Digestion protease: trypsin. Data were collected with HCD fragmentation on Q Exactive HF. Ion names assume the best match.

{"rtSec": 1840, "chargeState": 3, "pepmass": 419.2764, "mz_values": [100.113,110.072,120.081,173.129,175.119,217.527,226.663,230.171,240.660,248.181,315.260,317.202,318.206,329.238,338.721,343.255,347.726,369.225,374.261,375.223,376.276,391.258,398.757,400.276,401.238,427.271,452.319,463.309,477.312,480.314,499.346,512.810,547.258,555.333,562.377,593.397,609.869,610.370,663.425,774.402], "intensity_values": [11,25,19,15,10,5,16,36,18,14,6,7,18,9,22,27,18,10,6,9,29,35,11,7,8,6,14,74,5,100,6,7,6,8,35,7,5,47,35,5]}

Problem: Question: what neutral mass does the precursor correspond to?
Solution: 1254.807 Da, calculated as (m/z − 1.00728) × 3.

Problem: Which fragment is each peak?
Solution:
- 480.314: b2
- 463.309: y2
- 230.171: tag ion
- 663.425: y4
- 562.377: y3
- 376.276: y1
- 343.255: b1
- 110.072: imm(H)
- 338.721: b4-H2O++
- 240.660: b2++
- 347.726: b4++
- 452.319: a2
- 401.238: int. ITVS
- 593.397: b3
- 315.260: a1

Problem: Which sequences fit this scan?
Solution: [TMT6plex]-LHITVSK[TMT6plex] (99%)